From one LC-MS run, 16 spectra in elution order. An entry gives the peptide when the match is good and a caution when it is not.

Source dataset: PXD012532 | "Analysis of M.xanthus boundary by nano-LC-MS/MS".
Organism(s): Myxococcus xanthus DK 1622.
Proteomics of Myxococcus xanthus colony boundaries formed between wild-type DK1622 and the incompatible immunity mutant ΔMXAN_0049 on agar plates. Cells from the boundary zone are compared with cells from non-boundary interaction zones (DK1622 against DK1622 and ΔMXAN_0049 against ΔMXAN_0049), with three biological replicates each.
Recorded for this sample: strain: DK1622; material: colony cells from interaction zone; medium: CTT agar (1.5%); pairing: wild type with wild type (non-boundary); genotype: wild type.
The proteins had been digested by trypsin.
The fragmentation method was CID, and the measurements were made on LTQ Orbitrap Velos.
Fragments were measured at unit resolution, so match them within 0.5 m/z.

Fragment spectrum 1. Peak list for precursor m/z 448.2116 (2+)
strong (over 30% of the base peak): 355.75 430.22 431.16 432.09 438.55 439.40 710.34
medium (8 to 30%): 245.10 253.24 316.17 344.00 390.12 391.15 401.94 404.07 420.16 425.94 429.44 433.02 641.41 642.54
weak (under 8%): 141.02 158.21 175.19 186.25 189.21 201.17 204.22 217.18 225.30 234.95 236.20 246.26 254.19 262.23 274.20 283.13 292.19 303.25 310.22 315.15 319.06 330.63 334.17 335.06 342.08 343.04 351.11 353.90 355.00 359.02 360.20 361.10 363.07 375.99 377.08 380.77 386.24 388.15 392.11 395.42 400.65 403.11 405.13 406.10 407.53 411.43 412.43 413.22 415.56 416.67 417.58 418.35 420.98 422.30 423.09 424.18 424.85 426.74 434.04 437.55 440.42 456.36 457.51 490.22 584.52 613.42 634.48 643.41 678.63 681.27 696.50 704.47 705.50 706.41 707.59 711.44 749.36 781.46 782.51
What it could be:
  GGAPYDTSK (confidence 0.80)
Ions assigned: y6 = 710.34; y6++ = 355.75; y7++ = 391.15; y8++ = 420.16; b4 = 283.13; y6 isotope = 711.44

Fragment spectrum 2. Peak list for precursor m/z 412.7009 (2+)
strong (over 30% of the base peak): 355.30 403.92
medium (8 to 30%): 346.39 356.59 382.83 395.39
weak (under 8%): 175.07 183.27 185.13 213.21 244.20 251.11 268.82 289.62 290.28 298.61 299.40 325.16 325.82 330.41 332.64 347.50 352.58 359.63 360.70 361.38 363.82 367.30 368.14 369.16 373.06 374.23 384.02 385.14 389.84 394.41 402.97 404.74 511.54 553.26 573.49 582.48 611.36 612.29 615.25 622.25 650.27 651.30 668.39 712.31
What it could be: no reliable match

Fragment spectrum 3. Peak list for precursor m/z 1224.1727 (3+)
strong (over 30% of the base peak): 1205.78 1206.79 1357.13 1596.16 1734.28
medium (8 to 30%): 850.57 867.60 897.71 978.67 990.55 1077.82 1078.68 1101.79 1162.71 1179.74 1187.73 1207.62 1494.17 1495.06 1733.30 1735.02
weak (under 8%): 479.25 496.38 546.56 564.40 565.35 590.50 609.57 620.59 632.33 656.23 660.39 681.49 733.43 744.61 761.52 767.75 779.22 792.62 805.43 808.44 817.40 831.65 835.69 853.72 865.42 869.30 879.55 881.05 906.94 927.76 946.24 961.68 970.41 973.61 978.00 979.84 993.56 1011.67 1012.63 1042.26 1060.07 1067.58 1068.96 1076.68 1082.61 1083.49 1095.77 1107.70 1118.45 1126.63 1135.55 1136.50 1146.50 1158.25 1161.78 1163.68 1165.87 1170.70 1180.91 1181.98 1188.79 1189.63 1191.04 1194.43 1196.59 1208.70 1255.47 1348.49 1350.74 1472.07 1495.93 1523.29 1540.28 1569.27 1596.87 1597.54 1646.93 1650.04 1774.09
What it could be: no peptide assigned

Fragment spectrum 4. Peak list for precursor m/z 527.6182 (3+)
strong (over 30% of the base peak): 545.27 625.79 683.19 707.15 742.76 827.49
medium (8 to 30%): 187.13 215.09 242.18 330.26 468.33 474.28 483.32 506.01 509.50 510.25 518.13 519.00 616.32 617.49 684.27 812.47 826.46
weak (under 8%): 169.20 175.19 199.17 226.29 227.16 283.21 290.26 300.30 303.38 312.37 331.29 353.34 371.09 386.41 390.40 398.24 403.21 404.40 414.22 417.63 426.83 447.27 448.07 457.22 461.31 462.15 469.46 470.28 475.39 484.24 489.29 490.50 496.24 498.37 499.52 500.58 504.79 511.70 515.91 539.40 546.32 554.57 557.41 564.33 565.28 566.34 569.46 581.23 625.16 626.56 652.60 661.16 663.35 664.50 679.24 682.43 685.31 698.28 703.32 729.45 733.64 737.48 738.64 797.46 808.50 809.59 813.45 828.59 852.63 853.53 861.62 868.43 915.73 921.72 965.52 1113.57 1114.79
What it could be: unknown

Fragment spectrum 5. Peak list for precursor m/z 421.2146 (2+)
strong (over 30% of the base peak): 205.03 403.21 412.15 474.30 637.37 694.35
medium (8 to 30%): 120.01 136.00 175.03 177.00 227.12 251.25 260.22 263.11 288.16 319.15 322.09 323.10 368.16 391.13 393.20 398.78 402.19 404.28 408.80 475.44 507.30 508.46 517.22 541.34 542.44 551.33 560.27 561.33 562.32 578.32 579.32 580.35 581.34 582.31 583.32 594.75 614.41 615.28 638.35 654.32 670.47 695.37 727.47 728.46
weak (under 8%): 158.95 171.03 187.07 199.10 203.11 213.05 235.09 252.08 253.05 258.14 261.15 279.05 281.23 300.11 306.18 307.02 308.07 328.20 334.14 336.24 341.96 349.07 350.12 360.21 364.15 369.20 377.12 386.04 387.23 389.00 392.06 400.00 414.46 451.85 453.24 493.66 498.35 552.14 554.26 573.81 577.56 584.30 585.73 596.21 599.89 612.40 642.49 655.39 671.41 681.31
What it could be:
  FGYGEIR (confidence 0.55)
Ions assigned: y1 = 175.03; y2 = 288.16; y4 = 474.30; y5 = 637.37; y5++ = 319.15; y6 = 694.35; b2 = 205.03; b3 = 368.16; b5 = 554.26; b2-H2O = 187.07; b3-H2O = 350.12; parent-H2O++ = 412.15; imm. Y = 136.00; b3 isotope = 369.20; y4 isotope = 475.44; y5 isotope = 638.35; y6 isotope = 695.37

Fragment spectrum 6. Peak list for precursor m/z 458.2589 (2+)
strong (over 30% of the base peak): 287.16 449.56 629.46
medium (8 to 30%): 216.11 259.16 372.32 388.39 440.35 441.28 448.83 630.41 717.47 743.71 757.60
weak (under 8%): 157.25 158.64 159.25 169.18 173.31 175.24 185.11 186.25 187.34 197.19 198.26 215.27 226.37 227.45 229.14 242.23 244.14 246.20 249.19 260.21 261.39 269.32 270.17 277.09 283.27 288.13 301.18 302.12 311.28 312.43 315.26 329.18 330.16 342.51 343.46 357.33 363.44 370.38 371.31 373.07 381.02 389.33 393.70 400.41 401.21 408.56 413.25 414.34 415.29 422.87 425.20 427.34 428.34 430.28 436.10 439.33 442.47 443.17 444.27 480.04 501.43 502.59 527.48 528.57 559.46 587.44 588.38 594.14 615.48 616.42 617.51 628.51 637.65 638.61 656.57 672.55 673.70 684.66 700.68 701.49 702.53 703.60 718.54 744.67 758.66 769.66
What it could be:
  TGGAPMLLR (confidence 0.65)
Ions assigned: y1 = 175.24; y3 = 401.21; y5 = 629.46; y7 = 757.60; b3 = 216.11; b4 = 287.16; a4 = 259.16; parent-H2O++ = 449.56; y5 isotope = 630.41; y7 isotope = 758.66

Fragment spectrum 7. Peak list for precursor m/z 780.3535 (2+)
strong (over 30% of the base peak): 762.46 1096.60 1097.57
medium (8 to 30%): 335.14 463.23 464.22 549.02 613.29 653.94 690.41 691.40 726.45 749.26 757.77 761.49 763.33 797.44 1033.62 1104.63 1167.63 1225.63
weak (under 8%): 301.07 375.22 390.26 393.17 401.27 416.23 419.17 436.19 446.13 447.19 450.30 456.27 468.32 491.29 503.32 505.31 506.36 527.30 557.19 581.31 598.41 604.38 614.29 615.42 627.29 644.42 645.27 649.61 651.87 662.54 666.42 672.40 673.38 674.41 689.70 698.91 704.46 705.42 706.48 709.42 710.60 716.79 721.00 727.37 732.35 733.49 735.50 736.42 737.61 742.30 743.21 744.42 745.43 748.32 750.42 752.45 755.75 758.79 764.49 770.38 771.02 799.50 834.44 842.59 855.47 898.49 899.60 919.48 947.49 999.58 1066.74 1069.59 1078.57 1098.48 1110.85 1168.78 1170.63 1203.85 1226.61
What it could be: unidentified

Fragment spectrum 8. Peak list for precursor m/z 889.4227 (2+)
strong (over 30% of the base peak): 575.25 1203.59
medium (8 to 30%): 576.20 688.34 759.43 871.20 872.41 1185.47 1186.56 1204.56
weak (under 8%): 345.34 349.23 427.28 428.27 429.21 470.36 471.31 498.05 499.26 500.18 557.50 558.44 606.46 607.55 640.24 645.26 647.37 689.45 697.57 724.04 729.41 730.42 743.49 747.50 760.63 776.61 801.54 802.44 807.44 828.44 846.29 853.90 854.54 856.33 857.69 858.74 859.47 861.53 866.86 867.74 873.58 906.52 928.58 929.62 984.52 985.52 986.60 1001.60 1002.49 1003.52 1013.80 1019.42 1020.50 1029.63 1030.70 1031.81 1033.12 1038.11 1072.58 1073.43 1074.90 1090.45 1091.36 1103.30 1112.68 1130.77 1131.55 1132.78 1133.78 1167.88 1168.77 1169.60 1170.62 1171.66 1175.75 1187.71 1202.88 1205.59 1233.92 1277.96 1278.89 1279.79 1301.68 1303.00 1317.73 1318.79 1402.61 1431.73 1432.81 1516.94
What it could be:
  TP[Oxidation]GEASSELMAIRDER (confidence 0.25)
  TPGEASSELM[Oxidation]AIRDER (confidence 0.10)
Ions assigned, taking the likeliest candidate: y4 = 575.25; y5 = 688.34; y6 = 759.43; b10 = 1019.42; b11 = 1090.45; b12 = 1203.59; y8-H2O = 985.52; b11-H2O = 1072.58; b11-NH3 = 1073.43; b12-H2O = 1185.47; b12-NH3 = 1186.56; y4 isotope = 576.20; b11 isotope = 1091.36; b12-NH3 isotope = 1187.71; b12 isotope = 1204.56

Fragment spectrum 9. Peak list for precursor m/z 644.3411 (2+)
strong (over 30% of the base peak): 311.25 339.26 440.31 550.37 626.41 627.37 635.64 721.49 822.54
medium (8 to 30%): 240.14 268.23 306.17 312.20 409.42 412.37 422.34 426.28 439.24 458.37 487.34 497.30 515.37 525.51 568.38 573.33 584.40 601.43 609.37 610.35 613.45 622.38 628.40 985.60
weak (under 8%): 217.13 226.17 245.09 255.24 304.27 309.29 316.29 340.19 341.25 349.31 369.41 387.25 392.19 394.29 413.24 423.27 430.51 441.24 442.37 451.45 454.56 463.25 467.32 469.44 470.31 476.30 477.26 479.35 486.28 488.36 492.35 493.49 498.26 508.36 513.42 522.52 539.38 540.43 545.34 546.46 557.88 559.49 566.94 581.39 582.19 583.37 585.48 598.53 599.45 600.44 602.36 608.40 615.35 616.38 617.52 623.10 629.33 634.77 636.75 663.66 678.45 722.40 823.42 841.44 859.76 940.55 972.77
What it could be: not identified

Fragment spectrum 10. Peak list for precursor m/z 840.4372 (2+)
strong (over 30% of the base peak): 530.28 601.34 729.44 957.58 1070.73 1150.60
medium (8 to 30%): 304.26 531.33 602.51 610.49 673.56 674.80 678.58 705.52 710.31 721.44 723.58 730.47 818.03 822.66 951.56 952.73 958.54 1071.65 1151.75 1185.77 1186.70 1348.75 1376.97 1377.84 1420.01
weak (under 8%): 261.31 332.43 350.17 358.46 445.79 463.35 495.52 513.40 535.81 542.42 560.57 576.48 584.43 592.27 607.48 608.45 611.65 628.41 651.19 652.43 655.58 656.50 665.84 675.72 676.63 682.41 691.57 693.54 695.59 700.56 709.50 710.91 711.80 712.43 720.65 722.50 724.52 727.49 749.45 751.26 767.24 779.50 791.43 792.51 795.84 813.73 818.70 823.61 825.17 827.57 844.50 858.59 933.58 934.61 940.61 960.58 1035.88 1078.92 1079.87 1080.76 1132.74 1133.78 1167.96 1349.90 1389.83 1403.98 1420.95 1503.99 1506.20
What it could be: no peptide assigned

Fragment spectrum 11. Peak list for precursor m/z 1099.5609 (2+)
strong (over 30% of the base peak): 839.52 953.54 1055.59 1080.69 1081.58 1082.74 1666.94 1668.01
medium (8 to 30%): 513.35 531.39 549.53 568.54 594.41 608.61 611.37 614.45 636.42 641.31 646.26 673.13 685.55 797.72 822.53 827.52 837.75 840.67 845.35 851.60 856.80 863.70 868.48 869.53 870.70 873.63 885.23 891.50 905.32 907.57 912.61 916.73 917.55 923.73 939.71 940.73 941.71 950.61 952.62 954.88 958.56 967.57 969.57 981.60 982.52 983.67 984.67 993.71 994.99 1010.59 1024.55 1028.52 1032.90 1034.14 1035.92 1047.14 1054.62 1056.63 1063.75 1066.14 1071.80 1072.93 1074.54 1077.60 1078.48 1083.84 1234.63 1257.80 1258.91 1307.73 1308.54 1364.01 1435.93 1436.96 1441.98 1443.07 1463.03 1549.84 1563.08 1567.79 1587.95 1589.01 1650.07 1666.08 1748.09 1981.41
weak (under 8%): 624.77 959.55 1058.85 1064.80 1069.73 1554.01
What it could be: unknown

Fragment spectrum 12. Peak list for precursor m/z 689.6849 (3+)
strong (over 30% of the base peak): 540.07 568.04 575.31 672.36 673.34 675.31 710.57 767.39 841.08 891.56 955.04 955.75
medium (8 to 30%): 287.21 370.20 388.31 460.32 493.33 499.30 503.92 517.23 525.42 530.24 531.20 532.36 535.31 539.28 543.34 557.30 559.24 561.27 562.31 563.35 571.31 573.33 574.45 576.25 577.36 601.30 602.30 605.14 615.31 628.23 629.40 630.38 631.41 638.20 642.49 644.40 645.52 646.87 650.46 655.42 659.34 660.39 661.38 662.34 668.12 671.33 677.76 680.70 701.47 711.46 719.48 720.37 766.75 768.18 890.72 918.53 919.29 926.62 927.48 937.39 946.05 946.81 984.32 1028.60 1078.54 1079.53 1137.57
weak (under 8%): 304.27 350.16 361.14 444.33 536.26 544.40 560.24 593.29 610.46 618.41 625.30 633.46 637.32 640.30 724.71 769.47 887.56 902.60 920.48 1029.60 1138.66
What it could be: unknown

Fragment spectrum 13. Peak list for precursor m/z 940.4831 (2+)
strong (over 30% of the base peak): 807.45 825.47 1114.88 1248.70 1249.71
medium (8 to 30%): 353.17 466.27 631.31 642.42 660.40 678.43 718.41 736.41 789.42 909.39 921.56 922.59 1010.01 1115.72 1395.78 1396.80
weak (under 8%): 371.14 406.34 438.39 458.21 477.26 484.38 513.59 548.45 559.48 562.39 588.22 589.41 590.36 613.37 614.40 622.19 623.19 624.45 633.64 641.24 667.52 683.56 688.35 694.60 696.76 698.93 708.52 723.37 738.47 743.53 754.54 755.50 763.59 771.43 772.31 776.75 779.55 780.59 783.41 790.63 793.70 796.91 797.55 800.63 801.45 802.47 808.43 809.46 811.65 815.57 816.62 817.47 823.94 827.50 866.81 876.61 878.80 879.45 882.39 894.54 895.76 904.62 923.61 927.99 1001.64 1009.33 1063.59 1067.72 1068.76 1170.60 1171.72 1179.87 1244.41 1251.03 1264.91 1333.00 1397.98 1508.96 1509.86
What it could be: none found

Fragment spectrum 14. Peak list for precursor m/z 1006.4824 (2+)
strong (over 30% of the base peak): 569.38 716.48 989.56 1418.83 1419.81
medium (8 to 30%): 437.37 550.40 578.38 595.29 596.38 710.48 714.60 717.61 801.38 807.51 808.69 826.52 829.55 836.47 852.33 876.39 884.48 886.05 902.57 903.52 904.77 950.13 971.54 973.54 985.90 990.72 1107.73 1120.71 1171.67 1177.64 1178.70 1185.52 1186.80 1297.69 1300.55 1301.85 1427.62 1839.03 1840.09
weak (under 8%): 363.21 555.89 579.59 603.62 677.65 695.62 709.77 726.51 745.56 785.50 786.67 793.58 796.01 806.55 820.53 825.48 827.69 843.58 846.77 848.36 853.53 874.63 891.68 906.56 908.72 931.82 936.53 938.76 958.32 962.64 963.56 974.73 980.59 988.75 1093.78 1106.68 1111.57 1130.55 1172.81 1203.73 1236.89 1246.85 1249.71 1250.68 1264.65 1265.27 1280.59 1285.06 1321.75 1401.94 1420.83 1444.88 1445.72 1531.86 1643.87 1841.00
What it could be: no reliable match

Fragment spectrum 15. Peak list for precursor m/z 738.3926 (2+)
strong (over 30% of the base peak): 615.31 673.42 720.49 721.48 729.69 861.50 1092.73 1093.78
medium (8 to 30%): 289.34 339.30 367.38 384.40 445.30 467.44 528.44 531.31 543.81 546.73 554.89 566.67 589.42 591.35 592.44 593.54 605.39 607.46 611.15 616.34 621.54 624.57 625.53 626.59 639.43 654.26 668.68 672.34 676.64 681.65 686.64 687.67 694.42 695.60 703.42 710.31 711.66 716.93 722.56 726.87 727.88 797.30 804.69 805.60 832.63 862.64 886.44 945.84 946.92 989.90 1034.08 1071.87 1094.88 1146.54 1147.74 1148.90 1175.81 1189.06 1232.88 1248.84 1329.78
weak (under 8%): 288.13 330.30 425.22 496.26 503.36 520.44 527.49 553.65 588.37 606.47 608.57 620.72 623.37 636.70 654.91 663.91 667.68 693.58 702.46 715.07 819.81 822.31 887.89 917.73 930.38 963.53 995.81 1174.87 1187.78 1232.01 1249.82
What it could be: not identified

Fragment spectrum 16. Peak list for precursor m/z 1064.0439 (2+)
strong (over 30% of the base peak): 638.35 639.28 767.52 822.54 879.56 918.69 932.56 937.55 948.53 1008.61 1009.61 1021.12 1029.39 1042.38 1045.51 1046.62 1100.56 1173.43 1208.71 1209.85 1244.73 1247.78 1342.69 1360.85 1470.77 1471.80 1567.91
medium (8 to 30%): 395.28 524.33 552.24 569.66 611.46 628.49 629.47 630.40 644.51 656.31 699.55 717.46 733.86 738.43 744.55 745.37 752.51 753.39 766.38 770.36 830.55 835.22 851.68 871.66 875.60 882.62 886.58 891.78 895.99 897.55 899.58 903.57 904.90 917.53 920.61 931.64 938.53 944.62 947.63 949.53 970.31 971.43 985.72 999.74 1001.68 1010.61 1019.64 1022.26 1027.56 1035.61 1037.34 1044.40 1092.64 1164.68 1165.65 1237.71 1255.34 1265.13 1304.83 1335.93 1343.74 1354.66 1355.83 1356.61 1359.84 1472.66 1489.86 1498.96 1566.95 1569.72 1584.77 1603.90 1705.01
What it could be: no reliable match